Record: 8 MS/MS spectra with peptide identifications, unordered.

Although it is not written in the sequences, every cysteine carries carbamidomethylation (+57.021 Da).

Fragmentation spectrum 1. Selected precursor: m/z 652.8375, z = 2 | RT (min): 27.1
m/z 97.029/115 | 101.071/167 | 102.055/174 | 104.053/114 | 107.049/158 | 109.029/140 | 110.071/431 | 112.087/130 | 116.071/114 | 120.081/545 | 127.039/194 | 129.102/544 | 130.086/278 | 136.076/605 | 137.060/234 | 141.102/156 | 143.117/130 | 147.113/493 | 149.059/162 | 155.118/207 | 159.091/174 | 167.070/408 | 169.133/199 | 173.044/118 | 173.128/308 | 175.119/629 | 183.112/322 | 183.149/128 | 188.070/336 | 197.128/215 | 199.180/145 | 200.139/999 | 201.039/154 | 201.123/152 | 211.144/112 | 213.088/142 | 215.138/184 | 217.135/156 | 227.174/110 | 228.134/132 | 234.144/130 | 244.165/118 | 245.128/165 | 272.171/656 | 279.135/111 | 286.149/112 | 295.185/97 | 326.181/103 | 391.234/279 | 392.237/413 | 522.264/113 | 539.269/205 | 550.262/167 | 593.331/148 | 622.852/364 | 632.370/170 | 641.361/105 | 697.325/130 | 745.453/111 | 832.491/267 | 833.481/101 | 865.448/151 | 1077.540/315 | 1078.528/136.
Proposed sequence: NLPDSHLFFSK
How sure: 99%
Other candidates: none
Annotation:
  147.113 y1+
  234.144 y2+
  641.361 y5+
  865.448 y7+
  1077.540 y9+
  539.269 y9++
  228.134 b2+
  129.102 y1-H2O+
  130.086 y1-NH3+
  200.139 a2+
  550.262 internal PDSHL
  697.325 internal PDSHLF
  110.071 imm(H)
  120.081 imm(F)

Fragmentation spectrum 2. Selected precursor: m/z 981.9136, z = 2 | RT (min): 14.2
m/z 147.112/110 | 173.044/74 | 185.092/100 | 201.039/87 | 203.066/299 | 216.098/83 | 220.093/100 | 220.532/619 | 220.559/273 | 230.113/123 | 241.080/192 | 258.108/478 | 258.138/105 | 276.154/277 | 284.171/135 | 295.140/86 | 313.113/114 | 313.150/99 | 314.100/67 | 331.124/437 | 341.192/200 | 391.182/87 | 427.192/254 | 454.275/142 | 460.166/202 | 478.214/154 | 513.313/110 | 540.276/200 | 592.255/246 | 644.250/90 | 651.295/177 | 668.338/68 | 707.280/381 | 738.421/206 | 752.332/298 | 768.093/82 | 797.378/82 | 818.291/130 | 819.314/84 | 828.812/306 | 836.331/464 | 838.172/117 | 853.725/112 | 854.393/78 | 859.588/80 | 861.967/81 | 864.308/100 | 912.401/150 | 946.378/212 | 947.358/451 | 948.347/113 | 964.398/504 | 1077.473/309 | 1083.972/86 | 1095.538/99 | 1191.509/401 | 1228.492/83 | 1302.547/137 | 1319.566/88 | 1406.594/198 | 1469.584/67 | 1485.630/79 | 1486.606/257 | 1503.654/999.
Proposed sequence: SDQEPSQNIQEDNSDEK
How sure: 99%
Other candidates: none
Annotation:
  147.112 y1+
  276.154 y2+
  391.182 y3+
  478.214 y4+
  592.255 y5+
  707.280 y6+
  836.331 y7+
  1077.473 y9+
  1191.509 y10+
  1319.566 y11+
  1406.594 y12+
  1503.654 y13+
  752.332 y13++
  203.066 b2+
  331.124 b3+
  460.166 b4+
  644.250 b6+
  946.378 y8-H2O+
  947.358 y8-NH3+
  1302.547 y11-NH3+
  1486.606 y13-NH3+
  313.113 b3-H2O+
  314.100 b3-NH3+
  185.092 internal PS
  216.098 internal SQ
  230.113 internal QE-CO
  258.108 internal QE
  295.140 internal PSQ-H2O
  313.150 internal PSQ
  427.192 internal PSQN
  540.276 internal PSQNI
  668.338 internal PSQNIQ

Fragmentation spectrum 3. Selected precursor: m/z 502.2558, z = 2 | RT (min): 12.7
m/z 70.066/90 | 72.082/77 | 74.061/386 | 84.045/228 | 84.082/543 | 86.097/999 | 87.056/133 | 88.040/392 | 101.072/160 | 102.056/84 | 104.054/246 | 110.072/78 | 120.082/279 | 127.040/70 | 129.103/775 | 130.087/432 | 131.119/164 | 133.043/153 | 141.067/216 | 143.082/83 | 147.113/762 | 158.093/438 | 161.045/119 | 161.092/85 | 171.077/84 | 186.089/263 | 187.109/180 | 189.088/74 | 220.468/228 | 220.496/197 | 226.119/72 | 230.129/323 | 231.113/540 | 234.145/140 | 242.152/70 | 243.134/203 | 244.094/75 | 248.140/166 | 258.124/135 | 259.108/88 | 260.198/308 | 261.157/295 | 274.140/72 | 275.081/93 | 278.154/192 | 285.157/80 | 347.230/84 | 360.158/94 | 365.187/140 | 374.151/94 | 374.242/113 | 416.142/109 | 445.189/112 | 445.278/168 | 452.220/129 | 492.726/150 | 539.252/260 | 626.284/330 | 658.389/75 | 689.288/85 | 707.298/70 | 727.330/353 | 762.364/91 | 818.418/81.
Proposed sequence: NACNVAINK
How sure: 99%
Other candidates: none
Annotation:
  147.113 y1+
  261.157 y2+
  374.242 y3+
  445.278 y4+
  658.389 y6+
  818.418 y7+
  186.089 b2+
  129.103 y1-H2O+
  130.087 y1-NH3+
  87.056 a1+
  158.093 a2+
  285.157 internal NVA
  374.151 internal CNV
  445.189 internal ACNV
  72.082 imm(V)
  84.082 imm(K-NH3)
  86.097 imm(L/I)
  133.043 imm(C(cam))

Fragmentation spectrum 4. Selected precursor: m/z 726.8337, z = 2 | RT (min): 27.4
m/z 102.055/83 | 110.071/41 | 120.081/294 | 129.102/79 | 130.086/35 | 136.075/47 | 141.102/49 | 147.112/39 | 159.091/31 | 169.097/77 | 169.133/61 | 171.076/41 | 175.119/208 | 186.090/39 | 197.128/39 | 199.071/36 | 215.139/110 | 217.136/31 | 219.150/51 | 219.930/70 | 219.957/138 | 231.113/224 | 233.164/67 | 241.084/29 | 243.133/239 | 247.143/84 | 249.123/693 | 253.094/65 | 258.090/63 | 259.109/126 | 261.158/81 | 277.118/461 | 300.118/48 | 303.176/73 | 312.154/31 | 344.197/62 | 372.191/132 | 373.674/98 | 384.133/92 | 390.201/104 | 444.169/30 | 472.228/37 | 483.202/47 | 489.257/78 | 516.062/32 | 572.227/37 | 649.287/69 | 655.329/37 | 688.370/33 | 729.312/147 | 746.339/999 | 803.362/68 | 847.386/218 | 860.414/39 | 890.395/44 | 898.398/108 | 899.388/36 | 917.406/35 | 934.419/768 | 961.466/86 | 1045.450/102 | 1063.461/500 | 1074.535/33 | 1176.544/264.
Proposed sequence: EFLESTPCWQR
How sure: 99%
Other candidates: none
Annotation:
  175.119 y1+
  303.176 y2+
  489.257 y3+
  649.287 y4+
  746.339 y5+
  373.674 y5++
  847.386 y6+
  934.419 y7+
  1063.461 y8+
  1176.544 y9+
  277.118 b2+
  390.201 b3+
  472.228 y3-NH3+
  729.312 y5-NH3+
  1045.450 y8-H2O+
  259.109 b2-H2O+
  372.191 b3-H2O+
  102.055 a1+
  249.123 a2+
  215.139 internal LE-CO
  233.164 internal FL-CO
  243.133 internal LE
  258.090 internal PC
  261.158 internal FL
  444.169 internal PCW
  572.227 internal PCWQ
  120.081 imm(F)
  159.091 imm(W)

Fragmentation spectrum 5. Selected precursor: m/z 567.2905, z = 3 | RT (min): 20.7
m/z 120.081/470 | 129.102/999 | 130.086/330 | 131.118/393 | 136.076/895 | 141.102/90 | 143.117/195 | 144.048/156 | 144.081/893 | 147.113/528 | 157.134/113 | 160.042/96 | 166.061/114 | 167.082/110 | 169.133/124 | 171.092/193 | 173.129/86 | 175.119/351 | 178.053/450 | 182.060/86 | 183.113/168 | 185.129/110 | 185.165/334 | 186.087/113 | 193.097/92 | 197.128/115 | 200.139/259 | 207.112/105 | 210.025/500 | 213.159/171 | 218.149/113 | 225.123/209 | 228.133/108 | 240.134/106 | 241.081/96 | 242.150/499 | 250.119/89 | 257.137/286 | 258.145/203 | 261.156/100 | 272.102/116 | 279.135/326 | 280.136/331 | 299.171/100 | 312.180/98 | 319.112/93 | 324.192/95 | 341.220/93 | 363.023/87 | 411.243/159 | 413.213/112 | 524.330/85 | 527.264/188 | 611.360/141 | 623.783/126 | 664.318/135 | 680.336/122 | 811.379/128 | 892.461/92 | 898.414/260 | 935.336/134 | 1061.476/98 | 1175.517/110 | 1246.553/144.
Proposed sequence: IQVLANYSFHNHEK
How sure: 99%
Other candidates: none
Annotation:
  147.113 y1+
  413.213 y3+
  207.112 y3++
  527.264 y4+
  664.318 y5+
  811.379 y6+
  898.414 y7+
  1061.476 y8+
  1175.517 y9+
  1246.553 y10+
  623.783 y10++
  680.336 y11++
  242.150 b2+
  341.220 b3+
  129.102 y1-H2O+
  130.086 y1-NH3+
  258.145 y2-H2O+
  225.123 b2-NH3+
  324.192 b3-NH3+
  299.171 internal LAN
  120.081 imm(F)
  136.076 imm(Y)

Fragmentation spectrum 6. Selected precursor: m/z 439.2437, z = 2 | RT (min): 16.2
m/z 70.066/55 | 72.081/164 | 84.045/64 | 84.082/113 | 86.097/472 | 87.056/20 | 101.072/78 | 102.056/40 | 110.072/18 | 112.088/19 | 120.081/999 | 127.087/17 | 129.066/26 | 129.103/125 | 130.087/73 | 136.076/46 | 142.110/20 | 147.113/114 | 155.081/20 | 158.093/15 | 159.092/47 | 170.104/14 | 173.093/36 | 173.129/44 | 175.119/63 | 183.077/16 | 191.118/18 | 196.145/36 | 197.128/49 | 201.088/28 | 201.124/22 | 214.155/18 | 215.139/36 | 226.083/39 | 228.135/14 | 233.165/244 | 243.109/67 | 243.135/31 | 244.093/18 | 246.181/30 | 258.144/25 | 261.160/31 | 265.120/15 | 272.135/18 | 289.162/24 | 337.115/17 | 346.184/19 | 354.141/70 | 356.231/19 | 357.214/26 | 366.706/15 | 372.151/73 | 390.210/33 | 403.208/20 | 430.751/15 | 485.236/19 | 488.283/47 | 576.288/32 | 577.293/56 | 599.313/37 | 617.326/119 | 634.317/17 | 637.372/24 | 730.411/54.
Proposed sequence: FLENQVK
How sure: 85%
Other candidates: none
Annotation:
  147.113 y1+
  246.181 y2+
  488.283 y4+
  617.326 y5+
  730.411 y6+
  261.160 b2+
  129.103 y1-H2O+
  130.087 y1-NH3+
  356.231 y3-H2O+
  357.214 y3-NH3+
  599.313 y5-H2O+
  233.165 a2+
  215.139 internal LE-CO
  226.083 internal EN-H2O
  228.135 internal QV
  243.109 internal NQ
  243.135 internal LE
  244.093 internal EN
  354.141 internal ENQ-H2O
  372.151 internal ENQ
  485.236 internal LENQ
  72.081 imm(V)
  84.045 imm(E-H2O)
  84.082 imm(K-NH3)
  86.097 imm(L/I)
  87.056 imm(N)
  101.072 imm(Q)
  102.056 imm(E)
  120.081 imm(F)

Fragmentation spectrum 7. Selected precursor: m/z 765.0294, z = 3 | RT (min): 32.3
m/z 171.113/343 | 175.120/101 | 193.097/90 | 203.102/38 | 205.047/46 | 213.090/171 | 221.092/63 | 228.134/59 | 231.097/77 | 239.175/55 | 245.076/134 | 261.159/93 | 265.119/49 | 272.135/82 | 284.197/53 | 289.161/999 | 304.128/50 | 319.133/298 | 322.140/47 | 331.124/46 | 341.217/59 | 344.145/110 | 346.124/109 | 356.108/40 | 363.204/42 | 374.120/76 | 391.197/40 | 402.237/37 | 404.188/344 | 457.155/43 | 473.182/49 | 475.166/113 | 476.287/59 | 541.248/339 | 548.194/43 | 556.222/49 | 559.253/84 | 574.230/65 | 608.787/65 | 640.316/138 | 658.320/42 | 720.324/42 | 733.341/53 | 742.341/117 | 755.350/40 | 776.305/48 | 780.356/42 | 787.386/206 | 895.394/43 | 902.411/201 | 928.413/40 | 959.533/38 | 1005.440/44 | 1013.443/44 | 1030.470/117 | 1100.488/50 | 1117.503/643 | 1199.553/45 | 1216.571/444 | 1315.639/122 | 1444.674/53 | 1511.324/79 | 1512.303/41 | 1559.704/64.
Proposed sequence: GILGYTEDEVVSQDFVHDNR
How sure: 99%
Other candidates: none
Annotation:
  175.120 y1+
  289.161 y2+
  404.188 y3+
  541.248 y4+
  640.316 y5+
  787.386 y6+
  902.411 y7+
  1030.470 y8+
  1117.503 y9+
  559.253 y9++
  1216.571 y10+
  608.787 y10++
  1315.639 y11+
  658.320 y11++
  1444.674 y12+
  1559.704 y13+
  780.356 y13++
  895.394 y15++
  1005.440 y17++
  171.113 b2+
  284.197 b3+
  341.217 b4+
  272.135 y2-NH3+
  1013.443 y8-NH3+
  1199.553 y10-NH3+
  193.097 internal GY-CO
  203.102 internal TE-CO
  221.092 internal GY
  231.097 internal TE
  245.076 internal ED
  265.119 internal YT
  304.128 internal GYT-H2O
  322.140 internal GYT
  331.124 internal SQD
  344.145 internal DEV
  346.124 internal TED
  356.108 internal EDE-H2O
  374.120 internal EDE
  475.166 internal TEDE

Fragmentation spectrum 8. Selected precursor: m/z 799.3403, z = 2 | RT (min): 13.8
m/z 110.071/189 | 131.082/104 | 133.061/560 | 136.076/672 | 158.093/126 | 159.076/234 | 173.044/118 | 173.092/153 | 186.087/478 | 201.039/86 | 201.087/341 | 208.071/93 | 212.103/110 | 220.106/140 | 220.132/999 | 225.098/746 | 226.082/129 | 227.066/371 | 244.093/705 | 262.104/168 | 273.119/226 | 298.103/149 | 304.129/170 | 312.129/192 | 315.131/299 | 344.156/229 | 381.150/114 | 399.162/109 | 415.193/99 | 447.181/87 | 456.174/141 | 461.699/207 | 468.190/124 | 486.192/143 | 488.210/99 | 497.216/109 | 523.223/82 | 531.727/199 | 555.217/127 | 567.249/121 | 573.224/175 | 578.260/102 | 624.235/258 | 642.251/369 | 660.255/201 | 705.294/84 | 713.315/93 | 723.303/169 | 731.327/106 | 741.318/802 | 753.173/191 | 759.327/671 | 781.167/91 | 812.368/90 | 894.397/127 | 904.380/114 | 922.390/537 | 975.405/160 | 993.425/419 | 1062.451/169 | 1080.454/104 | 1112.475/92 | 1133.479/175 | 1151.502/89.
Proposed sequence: SHSSSSSVYASANAEN
How sure: 99%
Other candidates: none
Annotation:
  133.061 y1+
  262.104 y2+
  447.181 y4+
  1112.475 y11+
  225.098 b2+
  312.129 b3+
  399.162 b4+
  486.192 b5+
  573.224 b6+
  660.255 b7+
  759.327 b8+
  922.390 b9+
  461.699 b9++
  993.425 b10+
  497.216 b10++
  1080.454 b11+
  1151.502 b12+
  244.093 y2-H2O+
  315.131 y3-H2O+
  381.150 b4-H2O+
  468.190 b5-H2O+
  555.217 b6-H2O+
  642.251 b7-H2O+
  741.318 b8-H2O+
  904.380 b9-H2O+
  975.405 b10-H2O+
  488.210 b10-H2O++
  1062.451 b11-H2O+
  531.727 b11-H2O++
  1133.479 b12-H2O+
  567.249 b12-H2O++
  731.327 a8+
  894.397 a9+
  131.082 internal AS-CO
  158.093 internal AN-CO
  159.076 internal AS
  173.092 internal AE-CO
  186.087 internal AN
  201.087 internal AE
  273.119 internal SAN
  344.156 internal ASAN
  110.071 imm(H)
  136.076 imm(Y)

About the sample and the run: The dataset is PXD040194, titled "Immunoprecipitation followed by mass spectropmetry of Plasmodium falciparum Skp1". Sample from Plasmodium falciparum 3D7. enzyme=trypsin. Fragmentation: HCD; instrument: Q Exactive HF.